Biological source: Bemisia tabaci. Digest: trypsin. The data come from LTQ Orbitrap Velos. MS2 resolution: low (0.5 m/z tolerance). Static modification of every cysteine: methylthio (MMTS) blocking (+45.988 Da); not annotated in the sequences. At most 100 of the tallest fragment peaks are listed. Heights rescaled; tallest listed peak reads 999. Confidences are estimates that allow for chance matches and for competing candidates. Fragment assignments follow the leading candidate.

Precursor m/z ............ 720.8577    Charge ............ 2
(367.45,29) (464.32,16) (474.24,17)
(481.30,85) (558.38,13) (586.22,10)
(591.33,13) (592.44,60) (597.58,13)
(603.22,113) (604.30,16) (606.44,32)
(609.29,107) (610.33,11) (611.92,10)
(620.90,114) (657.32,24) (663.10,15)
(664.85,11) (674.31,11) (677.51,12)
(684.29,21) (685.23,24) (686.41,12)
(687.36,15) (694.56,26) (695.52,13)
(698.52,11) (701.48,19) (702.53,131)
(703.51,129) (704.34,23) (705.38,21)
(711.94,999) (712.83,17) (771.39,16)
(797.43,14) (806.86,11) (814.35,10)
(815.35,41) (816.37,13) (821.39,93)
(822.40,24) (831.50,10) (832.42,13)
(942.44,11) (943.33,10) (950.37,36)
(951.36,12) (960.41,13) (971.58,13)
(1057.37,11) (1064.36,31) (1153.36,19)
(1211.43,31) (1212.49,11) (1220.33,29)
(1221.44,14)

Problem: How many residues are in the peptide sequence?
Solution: The peptide has 12 residues.

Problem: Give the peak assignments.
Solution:
mz,ion
481.30,y4
609.29,y5
821.39,y7
950.37,y8
1064.36,y9
1211.43,y10
606.44,y10 2+
603.22,b5-NH3
815.35,b7-NH3
1220.33,b10-NH3
711.94,precursor-H2O 2+
604.30,b5-NH3 13C
610.33,y5 13C
816.37,b7-NH3 13C
822.40,y7 13C
951.36,y8 13C
1212.49,y10 13C
1221.44,b10-NH3 13C

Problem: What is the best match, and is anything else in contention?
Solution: QTFNEVLQNYGK - near certain, 99%

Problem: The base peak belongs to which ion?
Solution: Assignment for m/z 711.94: precursor-H2O 2+, i.e. the whole peptide after loss of water.

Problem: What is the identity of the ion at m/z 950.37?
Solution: The signal at m/z 950.37 corresponds to y8, namely the last 8 residues (EVLQNYGK), charge 1+.

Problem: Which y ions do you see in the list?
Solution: y4, y5, y7, y8, y9 and y10.